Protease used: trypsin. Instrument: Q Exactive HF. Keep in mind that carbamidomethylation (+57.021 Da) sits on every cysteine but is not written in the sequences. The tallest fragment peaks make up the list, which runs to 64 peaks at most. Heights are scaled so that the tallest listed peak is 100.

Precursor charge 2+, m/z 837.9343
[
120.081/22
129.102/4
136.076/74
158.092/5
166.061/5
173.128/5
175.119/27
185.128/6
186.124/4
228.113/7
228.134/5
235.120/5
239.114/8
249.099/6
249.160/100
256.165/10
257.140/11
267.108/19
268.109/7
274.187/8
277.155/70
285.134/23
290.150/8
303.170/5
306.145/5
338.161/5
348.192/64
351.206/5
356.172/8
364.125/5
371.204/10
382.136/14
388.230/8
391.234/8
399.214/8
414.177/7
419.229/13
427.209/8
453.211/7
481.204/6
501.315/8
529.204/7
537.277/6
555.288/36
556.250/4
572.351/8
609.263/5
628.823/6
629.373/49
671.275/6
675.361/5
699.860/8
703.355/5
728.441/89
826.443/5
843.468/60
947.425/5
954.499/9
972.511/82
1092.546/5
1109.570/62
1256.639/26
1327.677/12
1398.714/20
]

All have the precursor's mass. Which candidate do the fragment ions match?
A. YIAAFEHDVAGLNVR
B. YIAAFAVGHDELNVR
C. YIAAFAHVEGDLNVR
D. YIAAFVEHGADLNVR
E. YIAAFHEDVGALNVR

Answer: E (YIAAFHEDVGALNVR). b and y ions matched: 18 for A, 14 for B, 14 for C, 14 for D and 21 for E.

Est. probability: 99%
Fragment assignments:
- immonium F, 120.081
- immonium Y, 136.076
- y1-NH3, 158.092
- y1, 175.119
- internal IA, 185.128
- internal LN, 228.134
- internal HE-CO, 239.114
- internal HE-H2O, 249.099
- a2, 249.160
- internal IAA, 256.165
- internal FH-CO, 257.140
- internal HE, 267.108
- y2, 274.187
- b2, 277.155
- internal FH, 285.134
- internal AAF, 290.150
- b3, 348.192
- internal AFH, 356.172
- internal HED-H2O, 364.125
- y3-NH3, 371.204
- internal HED, 382.136
- y3, 388.230
- a4, 391.234
- internal FHE, 414.177
- b4, 419.229
- internal AAFH, 427.209
- internal HEDV, 481.204
- y4, 501.315
- internal FHED, 529.204
- y10++, 555.288
- y5, 572.351
- y11++, 628.823
- y6, 629.373
- a6, 675.361
- y13++, 699.860
- b6, 703.355
- y7, 728.441
- y8-NH3, 826.443
- y8, 843.468
- b8, 947.425
- y9-H2O, 954.499
- y9, 972.511
- y10-NH3, 1092.546
- y10, 1109.570
- y11, 1256.639
- y12, 1327.677
- y13, 1398.714